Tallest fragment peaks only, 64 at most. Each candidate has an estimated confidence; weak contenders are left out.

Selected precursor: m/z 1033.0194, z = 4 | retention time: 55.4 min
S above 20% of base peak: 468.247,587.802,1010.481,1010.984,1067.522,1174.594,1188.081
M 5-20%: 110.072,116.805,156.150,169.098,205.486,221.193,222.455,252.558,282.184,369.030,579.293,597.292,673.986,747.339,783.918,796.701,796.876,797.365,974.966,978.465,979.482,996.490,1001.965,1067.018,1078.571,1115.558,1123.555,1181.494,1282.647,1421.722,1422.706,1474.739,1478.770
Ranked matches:
1. GDFMDHLNPHSLEVIENALIEPALADIPVGENVQFER, 0.90
Mods: none; Calculated monoisotopic mass: 4128.0262 Da; Precursor mass error: +5.4 ppm; Measured neutral mass: 4128.048 Da; Order not shown by the fragments: G1-E13, I15-N17, P22-D26, P28-V29, G30-V33, Q34-R37
Annotation: y10 (1174.594), b18++ M+1 (1010.984), y10++ (587.802), b21++ (1188.081), internal-PALAD (468.247), b19++ M+1 (1067.522), b18++ (1010.481), b19++ (1067.018), b20++ (1123.555), b13++ (747.339), y8 (978.465), b26++ (1421.722), internal-PAL (282.184), b18-NH3++ (1001.965), b17++ (974.966), y4 (579.293), internal-PA (169.098), b14++ (796.876), b18+++ (673.986), Imm-H (110.072)

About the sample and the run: Experimental condition: material: cells; genotype: wild type; treatment: electron donor: methanol; dose: 20 mM; medium: sulfate basal medium with cobalt and vitamin B12; time: mid-exponential phase. The digestion used trypsin. MS2 spectra: HCD, acquired on Orbitrap Exploris 480.